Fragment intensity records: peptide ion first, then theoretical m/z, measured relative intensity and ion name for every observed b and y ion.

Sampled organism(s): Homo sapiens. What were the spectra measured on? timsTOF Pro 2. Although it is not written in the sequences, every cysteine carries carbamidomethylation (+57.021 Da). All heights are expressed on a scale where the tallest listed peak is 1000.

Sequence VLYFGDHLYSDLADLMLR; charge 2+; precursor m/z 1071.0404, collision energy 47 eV
| 376.223 | 635 | "b(3)"
| 419.243 | 683 | "y(3)"
| 532.328 | 1000 | "y(4)"
| 647.354 | 635 | "y(5)"
| 695.340 | 444 | "b(6)"
| 718.392 | 683 | "y(6)"
| 831.476 | 524 | "y(7)"
| 832.399 | 428 | "b(7)"
| 945.483 | 778 | "b(8)"
| 946.503 | 159 | "y(8)"
| 1033.535 | 825 | "y(9)"
| 1108.546 | 746 | "b(9)"
| 1196.598 | 1000 | "y(10)"
| 1309.682 | 873 | "y(11)"
| 1446.741 | 349 | "y(12)"

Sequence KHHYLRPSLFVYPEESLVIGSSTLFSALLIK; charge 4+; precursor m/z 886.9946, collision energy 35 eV
| 260.197 | 692 | "y(2)"
| 373.281 | 654 | "y(3)"
| 403.220 | 1000 | "b(3)"
| 486.365 | 321 | "y(4)"
| 557.402 | 321 | "y(5)"
| 566.283 | 423 | "b(4)"
| 566.822 | 641 | "b(9)++"
| 618.864 | 756 | "y(12)++"
| 640.357 | 154 | "b(10)++"
| 644.434 | 167 | "y(6)"
| 675.406 | 718 | "y(13)++"
| 679.367 | 808 | "b(5)"
| 689.891 | 731 | "b(11)++"
| 771.422 | 846 | "b(12)++"
| 791.503 | 820 | "y(7)"
| 884.470 | 372 | "b(14)++"
| 889.519 | 256 | "y(17)++"
| 904.587 | 372 | "y(8)"
| 948.991 | 308 | "b(15)++"
| 992.507 | 539 | "b(16)++"
| 1005.634 | 359 | "y(9)"
| 1019.553 | 256 | "b(8)"
| 1049.049 | 154 | "b(17)++"
| 1092.666 | 256 | "y(10)"
| 1098.584 | 436 | "b(18)++"
| 1133.633 | 282 | "y(21)++"
| 1155.126 | 321 | "b(19)++"
| 1179.698 | 256 | "y(11)"
| 1227.152 | 154 | "b(21)++"
| 1236.720 | 897 | "y(12)"
| 1263.709 | 154 | "y(23)++"
| 1321.192 | 539 | "b(23)++"
| 1349.804 | 487 | "y(13)"
| 1448.872 | 474 | "y(14)"
| 1530.303 | 128 | "b(27)++"

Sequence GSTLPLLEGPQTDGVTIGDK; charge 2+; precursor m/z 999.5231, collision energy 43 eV
| 456.245 | 234 | "b(5)"
| 569.329 | 1000 | "b(6)"
| 632.361 | 378 | "y(6)"
| 682.413 | 478 | "b(7)"
| 811.456 | 180 | "b(8)"
| 905.457 | 90 | "y(9)"
| 1187.590 | 108 | "y(12)"
| 1316.633 | 288 | "y(13)"
| 1429.717 | 315 | "y(14)"